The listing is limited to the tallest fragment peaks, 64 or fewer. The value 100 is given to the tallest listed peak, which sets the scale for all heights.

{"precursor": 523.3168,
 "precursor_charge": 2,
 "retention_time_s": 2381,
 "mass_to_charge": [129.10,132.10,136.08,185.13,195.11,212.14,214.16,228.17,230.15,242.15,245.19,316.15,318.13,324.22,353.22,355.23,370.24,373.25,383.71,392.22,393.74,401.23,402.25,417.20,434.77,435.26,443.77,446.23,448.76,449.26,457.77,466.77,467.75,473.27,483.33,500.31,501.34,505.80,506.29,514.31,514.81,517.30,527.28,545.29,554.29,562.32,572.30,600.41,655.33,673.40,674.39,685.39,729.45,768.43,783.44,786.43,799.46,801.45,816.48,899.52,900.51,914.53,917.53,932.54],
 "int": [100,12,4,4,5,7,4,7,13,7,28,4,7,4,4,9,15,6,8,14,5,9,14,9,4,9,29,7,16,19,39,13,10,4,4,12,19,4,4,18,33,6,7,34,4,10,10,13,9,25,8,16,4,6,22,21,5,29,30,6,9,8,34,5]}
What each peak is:
- y1, 132.10
- y2, 245.19
- y3, 373.25
- y4, 501.34
- y5, 600.41
- y6, 729.45
- y7, 816.48
- y8, 917.53
- b2, 230.15
- b4, 446.23
- b5, 545.29
- b7, 801.45
- b7^2+, 401.23
- b8, 914.53
- b8^2+, 457.77
- y3-H2O, 355.23
- y4-H2O, 483.33
- y7-NH3, 799.46
- y8-H2O, 899.52
- y8-NH3, 900.51
- b2-H2O, 212.14
- b5-H2O, 527.28
- b7-H2O, 783.44
- b7-H2O^2+, 392.22
- b8-H2O^2+, 448.76
- b8-NH3^2+, 449.26
- a5, 517.30
- p-H2O^2+, 514.31
- p-NH3^2+, 514.81
- int(QL-CO), 214.16
- int(VK), 228.17
- int(QL), 242.15
- int(SEV), 316.15
- int(TSE), 318.13
- int(KQL), 370.24
- int(TSEV), 417.20
ID: KTSEVKQLI [0.99]
Mods: none
Calculated monoisotopic mass: 1044.6179 Da
Precursor error: +1.1 ppm
Bonds covered: 8 of 8
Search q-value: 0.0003
Protein match: Fibrinogen gamma chain (FGG, P02679)
Species: Homo sapiens
Order not fixed by the main ion series: none

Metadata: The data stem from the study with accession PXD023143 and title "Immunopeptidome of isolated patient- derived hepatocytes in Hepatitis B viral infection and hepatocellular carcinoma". This sample is of Homo sapiens origin. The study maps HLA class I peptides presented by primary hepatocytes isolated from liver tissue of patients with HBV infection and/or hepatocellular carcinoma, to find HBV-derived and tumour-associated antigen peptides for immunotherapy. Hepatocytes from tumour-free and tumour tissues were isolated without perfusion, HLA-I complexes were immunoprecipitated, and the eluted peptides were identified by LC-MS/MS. Experimental condition: extract: HLA-I bound peptides (immunoprecipitation). Protease treatment was omitted before the peptides were measured. Mass spectrometer: Orbitrap Fusion Lumos. Fragmentation method: HCD.